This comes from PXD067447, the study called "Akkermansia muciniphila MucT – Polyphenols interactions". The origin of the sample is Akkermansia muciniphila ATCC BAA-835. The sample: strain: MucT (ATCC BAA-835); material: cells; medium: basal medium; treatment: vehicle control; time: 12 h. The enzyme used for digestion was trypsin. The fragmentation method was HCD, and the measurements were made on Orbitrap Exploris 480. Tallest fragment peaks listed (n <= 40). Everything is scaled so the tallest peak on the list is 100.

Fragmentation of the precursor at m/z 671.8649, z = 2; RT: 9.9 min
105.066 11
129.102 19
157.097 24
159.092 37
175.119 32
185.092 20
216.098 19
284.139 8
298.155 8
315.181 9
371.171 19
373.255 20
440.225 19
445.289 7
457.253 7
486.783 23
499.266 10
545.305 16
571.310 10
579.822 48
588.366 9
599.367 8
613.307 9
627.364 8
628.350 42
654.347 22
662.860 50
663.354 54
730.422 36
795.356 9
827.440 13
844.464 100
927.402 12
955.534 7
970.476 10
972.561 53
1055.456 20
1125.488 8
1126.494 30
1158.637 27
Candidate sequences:
#1 SPWKNGKGDVVR: 99%
Molecular formula: C59H95N19O17 | Calculated monoisotopic mass: 1341.7153 Da | Error: -0.1 ppm | Share of listed intensity explained: 76% | Neutral mass: 1341.715 Da
Interpreted peaks:
105.066 11 ?
129.102 19 ?
157.097 24 a2
159.092 37 immonium W
175.119 32 y1
185.092 20 b2
216.098 19 ?
284.139 8 int(PW)
298.155 8 ?
315.181 9 int(WK)
371.171 19 b3
373.255 20 y3
440.225 19 ?
445.289 7 ?
457.253 7 ?
486.783 23 y9²⁺
499.266 10 b4
545.305 16 y5
571.310 10 y10-NH3²⁺
579.822 48 y10²⁺
588.366 9 ?
599.367 8 ?
613.307 9 b5
627.364 8 ?
628.350 42 y11²⁺
654.347 22 ?
662.860 50 precursor-H2O²⁺
663.354 54 precursor-NH3²⁺
730.422 36 y7
795.356 9 ?
827.440 13 y8-NH3
844.464 100 y8
927.402 12 ?
955.534 7 y9-NH3
970.476 10 b9
972.561 53 y9
1055.456 20 ?
1125.488 8 ?
1126.494 30 ?
1158.637 27 y10